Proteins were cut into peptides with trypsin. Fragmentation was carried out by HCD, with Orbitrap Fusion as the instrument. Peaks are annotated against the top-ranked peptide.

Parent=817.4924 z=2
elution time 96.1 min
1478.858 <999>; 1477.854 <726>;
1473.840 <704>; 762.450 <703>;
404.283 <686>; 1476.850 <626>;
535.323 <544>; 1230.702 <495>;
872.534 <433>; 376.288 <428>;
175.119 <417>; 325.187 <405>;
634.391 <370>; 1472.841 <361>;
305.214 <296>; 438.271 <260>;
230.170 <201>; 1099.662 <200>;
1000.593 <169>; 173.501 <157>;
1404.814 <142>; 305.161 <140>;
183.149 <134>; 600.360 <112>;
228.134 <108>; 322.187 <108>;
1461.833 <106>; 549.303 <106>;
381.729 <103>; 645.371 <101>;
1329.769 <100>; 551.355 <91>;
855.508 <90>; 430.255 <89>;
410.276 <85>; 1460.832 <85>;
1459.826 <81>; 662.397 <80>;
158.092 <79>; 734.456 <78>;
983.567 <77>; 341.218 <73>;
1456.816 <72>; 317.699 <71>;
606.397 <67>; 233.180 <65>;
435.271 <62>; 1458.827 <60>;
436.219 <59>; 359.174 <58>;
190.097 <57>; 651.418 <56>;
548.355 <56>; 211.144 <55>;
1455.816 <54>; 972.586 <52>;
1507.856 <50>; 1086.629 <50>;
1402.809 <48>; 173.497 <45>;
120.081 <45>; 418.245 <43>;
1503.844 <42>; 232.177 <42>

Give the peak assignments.
y1 +R 175.119
y2 +F 322.187
y3 +I 435.271
y4 +L 548.355
y5 +N 662.397
y7 +PI 872.534
y8 +Q 1000.593
y9 +V 1099.662
y10 +M 1230.702
b1 +[TMTpro]-V 404.283
b2 +M 535.323
b3 +V 634.391
b4 +Q 762.450
b6 +PI 972.586
b7 +N 1086.629
y1-NH3 158.092
y2-NH3 305.161
y3-NH3 418.245
y5-NH3 645.371
y7-NH3 855.508
y8-NH3 983.567
a1 376.288
a3 606.397
a4 734.456
internal PI-CO 183.149
internal PI 211.144
internal VQ 228.134
internal VQP 325.187
internal INL 341.218
internal MVQ 359.174
internal VQPI 438.271
internal PINLI 551.355
immonium F 120.081
whole tag 305.214

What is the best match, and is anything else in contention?
[TMTpro]-VMVQPINLIFR
Chance of being right: 0.99
Also possible: none close

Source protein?
Small nuclear ribonucleoprotein E (Snrpe, A0A8I6AA88), residues 13 to 23 (not unique: other genes encoding it, 3).

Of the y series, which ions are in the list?
y1, y2, y3, y4, y5, y7, y8, y9 and y10.

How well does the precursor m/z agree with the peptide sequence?
The calculated m/z equals 817.4928; accordingly, the error equals -0.5 ppm.